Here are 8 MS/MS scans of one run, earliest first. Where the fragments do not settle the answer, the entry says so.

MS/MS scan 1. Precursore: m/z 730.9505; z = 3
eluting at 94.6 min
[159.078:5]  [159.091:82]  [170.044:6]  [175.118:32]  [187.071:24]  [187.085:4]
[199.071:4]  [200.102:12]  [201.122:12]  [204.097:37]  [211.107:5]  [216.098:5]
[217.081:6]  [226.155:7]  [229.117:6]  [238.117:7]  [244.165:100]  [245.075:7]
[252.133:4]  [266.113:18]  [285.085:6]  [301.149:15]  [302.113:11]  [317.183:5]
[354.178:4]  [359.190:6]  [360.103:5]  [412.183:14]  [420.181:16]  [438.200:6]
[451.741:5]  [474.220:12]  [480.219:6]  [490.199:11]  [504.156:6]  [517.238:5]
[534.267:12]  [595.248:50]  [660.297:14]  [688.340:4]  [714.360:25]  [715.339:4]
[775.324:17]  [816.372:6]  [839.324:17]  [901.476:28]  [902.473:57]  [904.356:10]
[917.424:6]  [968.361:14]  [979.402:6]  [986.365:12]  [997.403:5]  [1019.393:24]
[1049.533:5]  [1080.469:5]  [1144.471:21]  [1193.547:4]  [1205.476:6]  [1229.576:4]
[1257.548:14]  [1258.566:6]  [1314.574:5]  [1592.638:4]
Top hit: QGPATGDDDEWDEDWDDPK - 0.99
Bond coverage: 9 of 18; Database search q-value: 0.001; Observed mass: 2189.830 Da
Peak identities:
[159.078:5][?]  [159.091:82][W immonium]  [170.044:6][?]  [175.118:32][?]  [187.071:24][?]  [187.085:4][?]
[199.071:4][?]  [200.102:12][?]  [201.122:12][?]  [204.097:37][?]  [211.107:5][?]  [216.098:5][?]
[217.081:6][?]  [226.155:7][y(2)-H2O]  [229.117:6][?]  [238.117:7][?]  [244.165:100][y(2)]  [245.075:7][?]
[252.133:4][?]  [266.113:18][b(3)-NH3]  [285.085:6][?]  [301.149:15][?]  [302.113:11][?]  [317.183:5][?]
[354.178:4][b(4)]  [359.190:6][y(3)]  [360.103:5][int(DDE)]  [412.183:14][?]  [420.181:16][?]  [438.200:6][b(5)-NH3]
[451.741:5][?]  [474.220:12][y(4)]  [480.219:6][?]  [490.199:11][?]  [504.156:6][?]  [517.238:5][?]
[534.267:12][?]  [595.248:50][?]  [660.297:14][y(5)]  [688.340:4][?]  [714.360:25][?]  [715.339:4][?]
[775.324:17][y(6)]  [816.372:6][?]  [839.324:17][b(9)-H2O]  [901.476:28][?]  [902.473:57][?]  [904.356:10][y(7)]
[917.424:6][?]  [968.361:14][b(10)-H2O]  [979.402:6][?]  [986.365:12][b(10)]  [997.403:5][?]  [1019.393:24][y(8)]
[1049.533:5][?]  [1080.469:5][?]  [1144.471:21][?]  [1193.547:4][?]  [1205.476:6][y(9)]  [1229.576:4][?]
[1257.548:14][?]  [1258.566:6][?]  [1314.574:5][?]  [1592.638:4][?]

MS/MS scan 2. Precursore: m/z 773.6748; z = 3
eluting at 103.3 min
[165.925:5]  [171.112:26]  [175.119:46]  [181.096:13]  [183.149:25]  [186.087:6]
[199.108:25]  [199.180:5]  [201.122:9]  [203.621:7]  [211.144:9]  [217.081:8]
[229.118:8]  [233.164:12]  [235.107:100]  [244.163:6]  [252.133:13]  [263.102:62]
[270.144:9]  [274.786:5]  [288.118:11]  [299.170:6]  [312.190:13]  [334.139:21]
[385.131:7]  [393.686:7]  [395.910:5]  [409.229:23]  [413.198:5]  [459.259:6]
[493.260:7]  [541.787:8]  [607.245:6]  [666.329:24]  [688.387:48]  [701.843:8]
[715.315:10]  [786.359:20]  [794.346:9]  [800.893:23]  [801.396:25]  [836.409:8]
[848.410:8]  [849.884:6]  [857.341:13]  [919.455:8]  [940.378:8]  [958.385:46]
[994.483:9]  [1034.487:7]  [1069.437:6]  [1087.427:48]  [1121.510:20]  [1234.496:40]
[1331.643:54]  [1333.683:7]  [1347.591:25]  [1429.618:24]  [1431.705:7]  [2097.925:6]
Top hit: DFASEAPTAPLSDAC[Carbamidomethyl]PLS[Phospho]PHR - 0.98
Bond coverage: 7 of 20; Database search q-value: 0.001; Observed mass: 2318.003 Da
Peak identities:
[165.925:5][?]  [171.112:26][int(PT-CO)]  [175.119:46][y(1)]  [181.096:13][int(PT-H2O)]  [183.149:25][int(PL-CO)]  [186.087:6][?]
[199.108:25][int(PT)]  [199.180:5][?]  [201.122:9][int(LS)]  [203.621:7][?]  [211.144:9][int(PL)]  [217.081:8][int(SE)]
[229.118:8][?]  [233.164:12][?]  [235.107:100][a(2)]  [244.163:6][?]  [252.133:13][int(APT-H2O)]  [263.102:62][b(2)]
[270.144:9][int(APT)]  [274.786:5][?]  [288.118:11][int(ASE)]  [299.170:6][?]  [312.190:13][?]  [334.139:21][b(3)]
[385.131:7][?]  [393.686:7][y(6)^2]  [395.910:5][?]  [409.229:23][y(3)]  [413.198:5][int(PLSD)]  [459.259:6][?]
[493.260:7][?]  [541.787:8][?]  [607.245:6][?]  [666.329:24][y(12)-H3PO4^2]  [688.387:48][y(6)-H3PO4]  [701.843:8][y(13)-H3PO4^2]
[715.315:10][y(12)^2]  [786.359:20][y(6)]  [794.346:9][?]  [800.893:23][y(15)-H3PO4^2]  [801.396:25][y(15)-H3PO4^2 isotope]  [836.409:8][y(16)-H3PO4^2]
[848.410:8][y(7)-H3PO4]  [849.884:6][y(15)^2]  [857.341:13][?]  [919.455:8][y(8)-H3PO4]  [940.378:8][?]  [958.385:46][?]
[994.483:9][?]  [1034.487:7][y(9)-H3PO4]  [1069.437:6][?]  [1087.427:48][?]  [1121.510:20][y(10)-H3PO4]  [1234.496:40][?]
[1331.643:54][y(12)-H3PO4]  [1333.683:7][?]  [1347.591:25][?]  [1429.618:24][y(12)]  [1431.705:7][?]  [2097.925:6][?]

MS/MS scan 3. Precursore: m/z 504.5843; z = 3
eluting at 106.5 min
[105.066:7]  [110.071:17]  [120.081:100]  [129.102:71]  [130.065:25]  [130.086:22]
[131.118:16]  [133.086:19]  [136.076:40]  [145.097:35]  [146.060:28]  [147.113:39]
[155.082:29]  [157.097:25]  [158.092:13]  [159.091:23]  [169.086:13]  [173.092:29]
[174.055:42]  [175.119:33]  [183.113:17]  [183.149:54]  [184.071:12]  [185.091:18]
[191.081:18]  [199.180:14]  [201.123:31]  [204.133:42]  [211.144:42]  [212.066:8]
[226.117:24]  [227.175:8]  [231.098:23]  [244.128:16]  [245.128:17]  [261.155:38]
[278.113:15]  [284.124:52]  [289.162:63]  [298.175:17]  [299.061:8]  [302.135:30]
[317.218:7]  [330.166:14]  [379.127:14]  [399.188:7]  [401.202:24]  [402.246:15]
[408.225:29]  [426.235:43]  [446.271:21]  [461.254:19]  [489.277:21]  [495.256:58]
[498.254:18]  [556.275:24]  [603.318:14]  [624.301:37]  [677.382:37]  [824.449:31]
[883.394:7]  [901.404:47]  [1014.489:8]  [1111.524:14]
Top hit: ATEVPLSW[Trp->Kynurenin]ESFNK - 0.90
Bond coverage: 10 of 12; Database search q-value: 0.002; Observed mass: 1510.731 Da
Peak identities:
[105.066:7][?]  [110.071:17][?]  [120.081:100][F immonium]  [129.102:71][y(1)-H2O]  [130.065:25][?]  [130.086:22][y(1)-NH3]
[131.118:16][?]  [133.086:19][?]  [136.076:40][?]  [145.097:35][a(2)]  [146.060:28][?]  [147.113:39][y(1)]
[155.082:29][b(2)-H2O]  [157.097:25][?]  [158.092:13][?]  [159.091:23][W immonium]  [169.086:13][?]  [173.092:29][b(2)]
[174.055:42][?]  [175.119:33][?]  [183.113:17][?]  [183.149:54][?]  [184.071:12][?]  [185.091:18][?]
[191.081:18][?]  [199.180:14][?]  [201.123:31][?]  [204.133:42][?]  [211.144:42][?]  [212.066:8][?]
[226.117:24][?]  [227.175:8][?]  [231.098:23][?]  [244.128:16][y(2)-NH3]  [245.128:17][?]  [261.155:38][y(2)]
[278.113:15][?]  [284.124:52][b(3)-H2O]  [289.162:63][?]  [298.175:17][int(PLS)]  [299.061:8][?]  [302.135:30][b(3)]
[317.218:7][?]  [330.166:14][int(TEV)]  [379.127:14][?]  [399.188:7][?]  [401.202:24][b(4)]  [402.246:15][?]
[408.225:29][y(3)]  [426.235:43][?]  [446.271:21][?]  [461.254:19][?]  [489.277:21][?]  [495.256:58][y(4)]
[498.254:18][b(5)]  [556.275:24][y(9)^2]  [603.318:14][?]  [624.301:37][y(5)]  [677.382:37][?]  [824.449:31][?]
[883.394:7][y(7)-H2O]  [901.404:47][y(7)]  [1014.489:8][y(8)]  [1111.524:14][?]

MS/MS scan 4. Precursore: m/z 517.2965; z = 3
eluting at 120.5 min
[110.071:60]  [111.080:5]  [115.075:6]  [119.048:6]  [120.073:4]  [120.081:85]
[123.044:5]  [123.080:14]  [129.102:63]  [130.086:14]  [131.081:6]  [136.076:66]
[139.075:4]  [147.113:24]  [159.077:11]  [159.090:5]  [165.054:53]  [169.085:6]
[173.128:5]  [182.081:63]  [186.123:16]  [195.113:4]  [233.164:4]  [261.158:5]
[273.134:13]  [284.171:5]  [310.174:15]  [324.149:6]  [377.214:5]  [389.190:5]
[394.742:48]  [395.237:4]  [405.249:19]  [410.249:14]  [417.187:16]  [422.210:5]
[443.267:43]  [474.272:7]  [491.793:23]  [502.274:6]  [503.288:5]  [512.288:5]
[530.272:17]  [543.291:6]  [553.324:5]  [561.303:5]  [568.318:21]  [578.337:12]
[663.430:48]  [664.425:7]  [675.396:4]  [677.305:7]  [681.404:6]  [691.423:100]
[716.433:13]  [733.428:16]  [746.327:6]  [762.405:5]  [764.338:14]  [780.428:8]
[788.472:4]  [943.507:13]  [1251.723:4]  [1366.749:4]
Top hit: GPVRPAIPPPLSSVY - 0.99
Bond coverage: 7 of 14; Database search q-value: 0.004; Observed mass: 1548.868 Da
Peak identities:
[110.071:60][?]  [111.080:5][?]  [115.075:6][?]  [119.048:6][?]  [120.073:4][?]  [120.081:85][?]
[123.044:5][?]  [123.080:14][?]  [129.102:63][?]  [130.086:14][?]  [131.081:6][?]  [136.076:66][Y immonium]
[139.075:4][?]  [147.113:24][?]  [159.077:11][?]  [159.090:5][?]  [165.054:53][?]  [169.085:6][?]
[173.128:5][?]  [182.081:63][y(1)]  [186.123:16][?]  [195.113:4][?]  [233.164:4][?]  [261.158:5][?]
[273.134:13][?]  [284.171:5][?]  [310.174:15][?]  [324.149:6][?]  [377.214:5][?]  [389.190:5][?]
[394.742:48][b(8)^2]  [395.237:4][?]  [405.249:19][int(IPPP)]  [410.249:14][b(4)]  [417.187:16][?]  [422.210:5][?]
[443.267:43][b(9)^2]  [474.272:7][?]  [491.793:23][b(10)^2]  [502.274:6][?]  [503.288:5][?]  [512.288:5][?]
[530.272:17][?]  [543.291:6][?]  [553.324:5][?]  [561.303:5][?]  [568.318:21][?]  [578.337:12][b(6)]
[663.430:48][a(7)]  [664.425:7][?]  [675.396:4][?]  [677.305:7][?]  [681.404:6][?]  [691.423:100][b(7)]
[716.433:13][?]  [733.428:16][?]  [746.327:6][?]  [762.405:5][y(7)]  [764.338:14][?]  [780.428:8][?]
[788.472:4][b(8)]  [943.507:13][?]  [1251.723:4][b(13)-H2O]  [1366.749:4][?]

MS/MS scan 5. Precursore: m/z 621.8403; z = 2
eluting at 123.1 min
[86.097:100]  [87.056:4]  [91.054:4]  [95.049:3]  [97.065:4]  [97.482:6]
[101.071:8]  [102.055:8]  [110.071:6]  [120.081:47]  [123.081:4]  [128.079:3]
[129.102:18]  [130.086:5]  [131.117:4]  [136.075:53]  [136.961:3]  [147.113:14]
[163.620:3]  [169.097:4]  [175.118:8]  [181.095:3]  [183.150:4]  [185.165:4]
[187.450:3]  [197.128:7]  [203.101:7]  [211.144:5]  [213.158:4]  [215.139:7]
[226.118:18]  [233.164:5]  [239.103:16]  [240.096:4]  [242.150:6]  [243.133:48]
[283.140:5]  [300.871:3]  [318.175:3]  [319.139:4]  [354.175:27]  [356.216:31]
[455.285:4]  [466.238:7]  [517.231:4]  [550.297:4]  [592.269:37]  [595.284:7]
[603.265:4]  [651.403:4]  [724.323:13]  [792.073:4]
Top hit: LELVPVPQGAYG - 0.60
Observed mass: 1241.666 Da
Peak identities:
[86.097:100][L/I immonium]  [87.056:4][?]  [91.054:4][?]  [95.049:3][?]  [97.065:4][?]  [97.482:6][?]
[101.071:8][Q immonium]  [102.055:8][E immonium]  [110.071:6][?]  [120.081:47][?]  [123.081:4][?]  [128.079:3][?]
[129.102:18][?]  [130.086:5][?]  [131.117:4][?]  [136.075:53][Y immonium]  [136.961:3][?]  [147.113:14][?]
[163.620:3][?]  [169.097:4][?]  [175.118:8][?]  [181.095:3][?]  [183.150:4][?]  [185.165:4][int(LV-CO)]
[187.450:3][?]  [197.128:7][int(VP)]  [203.101:7][?]  [211.144:5][?]  [213.158:4][int(LV)]  [215.139:7][a(2)]
[226.118:18][int(PQ)]  [233.164:5][?]  [239.103:16][y(2)]  [240.096:4][?]  [242.150:6][?]  [243.133:48][b(2)]
[283.140:5][int(PQG)]  [300.871:3][?]  [318.175:3][?]  [319.139:4][?]  [354.175:27][int(PQGA)]  [356.216:31][b(3)]
[455.285:4][b(4)]  [466.238:7][?]  [517.231:4][?]  [550.297:4][int(PVPQGA)]  [592.269:37][y(6)]  [595.284:7][?]
[603.265:4][?]  [651.403:4][b(6)]  [724.323:13][?]  [792.073:4][?]

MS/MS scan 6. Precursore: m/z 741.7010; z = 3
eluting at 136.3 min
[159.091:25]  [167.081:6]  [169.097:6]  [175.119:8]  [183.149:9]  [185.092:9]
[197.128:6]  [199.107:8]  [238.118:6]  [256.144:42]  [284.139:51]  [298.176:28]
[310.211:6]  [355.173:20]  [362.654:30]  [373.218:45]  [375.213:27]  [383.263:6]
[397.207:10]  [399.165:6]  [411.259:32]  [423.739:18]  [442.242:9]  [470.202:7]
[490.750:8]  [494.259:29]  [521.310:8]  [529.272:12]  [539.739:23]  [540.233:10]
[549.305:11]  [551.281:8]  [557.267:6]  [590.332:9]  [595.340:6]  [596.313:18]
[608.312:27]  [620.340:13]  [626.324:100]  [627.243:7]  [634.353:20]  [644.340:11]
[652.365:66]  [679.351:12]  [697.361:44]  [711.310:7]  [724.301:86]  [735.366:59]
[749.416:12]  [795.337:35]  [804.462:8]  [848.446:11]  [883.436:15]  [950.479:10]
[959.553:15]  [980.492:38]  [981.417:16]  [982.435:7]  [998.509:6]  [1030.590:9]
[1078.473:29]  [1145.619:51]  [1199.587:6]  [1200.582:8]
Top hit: TPVLPSGPPIADPWAPSS[Phospho]PTR - 0.95; else TPVLPSGPPIADPWAPS[Phospho]SPTR - 0.05
These differ only in where the modification sits.
Bond coverage: 15 of 20; Observed mass: 2222.081 Da
Peak identities, taking the likeliest candidate:
[159.091:25][W immonium]  [167.081:6][int(PS-H2O)]  [169.097:6][int(AP)]  [175.119:8][y(1)]  [183.149:9][?]  [185.092:9][int(PS)]
[197.128:6][int(PV)]  [199.107:8][b(2)]  [238.118:6][?]  [256.144:42][int(PW-CO)]  [284.139:51][int(PW)]  [298.176:28][b(3)]
[310.211:6][int(PVL)]  [355.173:20][int(PWA)]  [362.654:30][y(6)^2]  [373.218:45][y(3)]  [375.213:27][?]  [383.263:6][a(4)]
[397.207:10][int(PIAD)]  [399.165:6][int(DPW)]  [411.259:32][b(4)]  [423.739:18][?]  [442.242:9][y(4)-H3PO4]  [470.202:7][int(ADPW)]
[490.750:8][y(9)-H3PO4^2]  [494.259:29][int(PPIAD)]  [521.310:8][?]  [529.272:12][y(5)-H3PO4]  [539.739:23][y(9)^2]  [540.233:10][?]
[549.305:11][int(PSGPPI)]  [551.281:8][?]  [557.267:6][?]  [590.332:9][?]  [595.340:6][b(6)]  [596.313:18][?]
[608.312:27][?]  [620.340:13][?]  [626.324:100][y(6)-H3PO4]  [627.243:7][y(5)]  [634.353:20][b(7)-H2O]  [644.340:11][?]
[652.365:66][b(7)]  [679.351:12][?]  [697.361:44][y(7)-H3PO4]  [711.310:7][?]  [724.301:86][y(6)]  [735.366:59][?]
[749.416:12][b(8)]  [795.337:35][y(7)]  [804.462:8][?]  [848.446:11][?]  [883.436:15][y(8)-H3PO4]  [950.479:10][?]
[959.553:15][b(10)]  [980.492:38][y(9)-H3PO4]  [981.417:16][y(8)]  [982.435:7][?]  [998.509:6][?]  [1030.590:9][b(11)]
[1078.473:29][y(9)]  [1145.619:51][b(12)]  [1199.587:6][?]  [1200.582:8][?]

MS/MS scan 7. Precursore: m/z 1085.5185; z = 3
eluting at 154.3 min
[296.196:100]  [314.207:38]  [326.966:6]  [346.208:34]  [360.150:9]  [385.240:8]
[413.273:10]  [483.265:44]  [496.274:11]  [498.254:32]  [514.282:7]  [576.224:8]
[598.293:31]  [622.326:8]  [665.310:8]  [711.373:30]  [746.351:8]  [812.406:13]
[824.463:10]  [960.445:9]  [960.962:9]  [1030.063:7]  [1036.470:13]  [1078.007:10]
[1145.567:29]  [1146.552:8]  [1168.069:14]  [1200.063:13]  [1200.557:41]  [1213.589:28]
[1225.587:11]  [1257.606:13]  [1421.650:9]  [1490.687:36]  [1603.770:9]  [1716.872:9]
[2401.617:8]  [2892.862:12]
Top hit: VTLVAEENPFSM[Oxidation]SMLLSEEC[Carbamidomethyl]FILDHGAAK - 0.30; else VTLVAEENPFSMSM[Oxidation]LLSEEC[Carbamidomethyl]FILDHGAAK - 0.10
These differ only in where the modification sits.
Observed mass: 3253.534 Da
Peak identities, taking the likeliest candidate:
[296.196:100][b(3)-H2O]  [314.207:38][b(3)]  [326.966:6][?]  [346.208:34][y(4)]  [360.150:9][?]  [385.240:8][?]
[413.273:10][b(4)]  [483.265:44][y(5)]  [496.274:11][?]  [498.254:32][?]  [514.282:7][?]  [576.224:8][?]
[598.293:31][y(6)]  [622.326:8][?]  [665.310:8][?]  [711.373:30][y(7)]  [746.351:8][?]  [812.406:13][?]
[824.463:10][y(8)]  [960.445:9][?]  [960.962:9][y(17)^2]  [1030.063:7][?]  [1036.470:13][?]  [1078.007:10][y(19)^2]
[1145.567:29][?]  [1146.552:8][?]  [1168.069:14][?]  [1200.063:13][y(21)^2]  [1200.557:41][?]  [1213.589:28][?]
[1225.587:11][?]  [1257.606:13][?]  [1421.650:9][b(13)]  [1490.687:36][?]  [1603.770:9][?]  [1716.872:9][?]
[2401.617:8][?]  [2892.862:12][?]

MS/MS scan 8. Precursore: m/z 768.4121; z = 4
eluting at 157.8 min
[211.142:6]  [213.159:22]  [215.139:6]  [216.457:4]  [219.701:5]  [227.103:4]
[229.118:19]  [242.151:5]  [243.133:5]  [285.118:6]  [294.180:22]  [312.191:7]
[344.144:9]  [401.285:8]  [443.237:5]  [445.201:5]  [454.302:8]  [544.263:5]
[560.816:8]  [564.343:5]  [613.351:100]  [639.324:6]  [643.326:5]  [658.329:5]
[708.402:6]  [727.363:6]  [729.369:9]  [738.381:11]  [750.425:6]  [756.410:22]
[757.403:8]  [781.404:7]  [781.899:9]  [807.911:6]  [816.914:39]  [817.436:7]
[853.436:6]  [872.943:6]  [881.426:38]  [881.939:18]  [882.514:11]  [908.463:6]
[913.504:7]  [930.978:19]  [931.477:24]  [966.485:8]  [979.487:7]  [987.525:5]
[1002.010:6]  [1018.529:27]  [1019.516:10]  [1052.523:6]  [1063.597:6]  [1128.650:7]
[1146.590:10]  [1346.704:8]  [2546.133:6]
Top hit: VLLDDTVPLTAAVEASQSLQSHTEYIIR as its M+1 isotope - 0.99
Bond coverage: 15 of 27; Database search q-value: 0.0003; Observed mass: 3069.619 Da (M+1 peak)
Peak identities:
[211.142:6][?]  [213.159:22][b(2)]  [215.139:6][?]  [216.457:4][?]  [219.701:5][?]  [227.103:4][?]
[229.118:19][?]  [242.151:5][int(AAV)]  [243.133:5][?]  [285.118:6][?]  [294.180:22][int(PLT-H2O)]  [312.191:7][int(PLT)]
[344.144:9][int(LDD)]  [401.285:8][y(3)]  [443.237:5][?]  [445.201:5][?]  [454.302:8][?]  [544.263:5][?]
[560.816:8][?]  [564.343:5][y(4)]  [613.351:100][?]  [639.324:6][b(6)-H2O]  [643.326:5][?]  [658.329:5][?]
[708.402:6][?]  [727.363:6][?]  [729.369:9][y(12)-NH3^2]  [738.381:11][?]  [750.425:6][?]  [756.410:22][b(7)]
[757.403:8][?]  [781.404:7][y(13)^2]  [781.899:9][y(13)^2 isotope]  [807.911:6][y(14)-H2O^2]  [816.914:39][y(14)^2]  [817.436:7][?]
[853.436:6][?]  [872.943:6][y(15)-NH3^2]  [881.426:38][y(15)^2]  [881.939:18][?]  [882.514:11][?]  [908.463:6][?]
[913.504:7][y(7)-H2O]  [930.978:19][y(16)^2]  [931.477:24][y(7)]  [966.485:8][y(17)^2]  [979.487:7][?]  [987.525:5][?]
[1002.010:6][y(18)^2]  [1018.529:27][y(8)]  [1019.516:10][?]  [1052.523:6][y(19)^2]  [1063.597:6][?]  [1128.650:7][?]
[1146.590:10][y(9)]  [1346.704:8][y(11)]  [2546.133:6][?]

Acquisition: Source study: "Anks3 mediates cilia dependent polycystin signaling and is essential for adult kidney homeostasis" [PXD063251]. The sample analysed here came from Mus musculus. The study asks how Anks3 mediates cilia-dependent polycystin signaling in the kidney. Anks3 was immunoprecipitated from primary kidney cell cultures of an inducible Pkd1 conditional mouse line, with (Pkd1 knockout) or without (wild type) in vitro doxycycline induction, three mice each. The Anks3 interactors and phosphorylation changes were compared by label-free proteomics. Sample conditions: strain: Pkd1 flox/flox; Pax8rtTA; TetOCre; material: primary kidney cell culture; extract: anti-Anks3 immunoprecipitate, 75 kDa gel band. Proteins were cut into peptides with trypsin. These spectra were measured on Q Exactive Plus.